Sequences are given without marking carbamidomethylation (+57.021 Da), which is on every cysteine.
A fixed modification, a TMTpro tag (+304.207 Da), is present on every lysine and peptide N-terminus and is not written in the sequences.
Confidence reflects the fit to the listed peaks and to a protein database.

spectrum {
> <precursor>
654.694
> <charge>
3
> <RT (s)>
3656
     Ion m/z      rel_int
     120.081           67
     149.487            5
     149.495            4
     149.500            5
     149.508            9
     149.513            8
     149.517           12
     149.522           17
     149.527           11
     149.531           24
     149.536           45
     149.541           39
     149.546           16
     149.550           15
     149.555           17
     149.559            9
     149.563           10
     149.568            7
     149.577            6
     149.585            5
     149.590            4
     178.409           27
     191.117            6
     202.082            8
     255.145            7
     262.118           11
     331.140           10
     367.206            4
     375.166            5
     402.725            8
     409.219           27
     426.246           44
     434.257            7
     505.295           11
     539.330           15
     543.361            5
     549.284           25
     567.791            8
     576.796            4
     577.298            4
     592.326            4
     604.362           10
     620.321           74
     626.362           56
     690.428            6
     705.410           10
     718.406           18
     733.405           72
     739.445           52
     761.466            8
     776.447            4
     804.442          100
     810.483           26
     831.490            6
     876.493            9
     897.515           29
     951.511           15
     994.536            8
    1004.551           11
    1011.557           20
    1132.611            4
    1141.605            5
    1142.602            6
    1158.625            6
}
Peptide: EDALAFNSAISLPGPR
ID confidence: 0.99
Mods: only the fixed ones | Formula: C81[13C]7H141N21[15N]2O27 | Monoisotopic mass: 1961.0543 Da | Cleavages seen: 12 of 15 | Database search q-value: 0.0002 | Protein match: Cyclin-A2 (CCNA2, P20248) | Position in protein: 123-138
Matched peaks:
mz,ion
426.246,y4
539.330,y5
626.362,y6
739.445,y7
810.483,y8
897.515,y9
1011.557,y10
1158.625,y11
434.257,b1
549.284,b2
620.321,b3
733.405,b4
804.442,b5
951.511,b6
255.145,y2-NH3
409.219,y4-NH3
994.536,y10-NH3
1141.605,y11-NH3
592.326,a3
705.410,a4
776.447,a5
202.082,int NS
262.118,int FN
120.081,immonium F
1142.602,y11-NH3 isotope

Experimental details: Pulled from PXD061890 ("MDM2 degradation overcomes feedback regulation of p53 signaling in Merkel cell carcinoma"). The sample was sourced from Homo sapiens. Proteins were cut into peptides with trypsin. Recorded with HCD fragmentation (instrument: Orbitrap Fusion Lumos).